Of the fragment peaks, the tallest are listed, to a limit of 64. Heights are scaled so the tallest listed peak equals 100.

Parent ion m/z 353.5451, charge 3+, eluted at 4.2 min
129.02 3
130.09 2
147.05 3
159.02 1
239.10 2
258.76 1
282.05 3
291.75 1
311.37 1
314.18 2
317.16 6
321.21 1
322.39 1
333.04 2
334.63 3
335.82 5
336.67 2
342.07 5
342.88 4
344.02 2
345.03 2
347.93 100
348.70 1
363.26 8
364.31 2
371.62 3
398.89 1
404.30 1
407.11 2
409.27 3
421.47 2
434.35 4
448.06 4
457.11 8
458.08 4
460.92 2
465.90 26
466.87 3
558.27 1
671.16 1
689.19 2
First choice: KLKQEDVAK
Posterior probability: 99%
Mods: none | Elemental formula: C46H83N13O15 | Monoisotopic mass: 1057.6132 Da | Error: +0.3 ppm | Cleavages seen: 5 of 8 | Precursor neutral mass: 1057.613 Da | Order not fixed by the main ion series: K3-E5, V7-A8
Peak annotations: y1 +K 147.05 | y3 +VA 317.16 | y7++ 409.27 | y8++ +L 465.90 | b5++ 314.18 | b6++ +D 371.62 | y1-H2O 129.02 | b8++ or y8-H2O++ 457.11 | prec-H2O+++ 347.93

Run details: Digestion protease: trypsin. The peptides were measured on LTQ Orbitrap. Expect fragment mass errors of up to 0.5 m/z.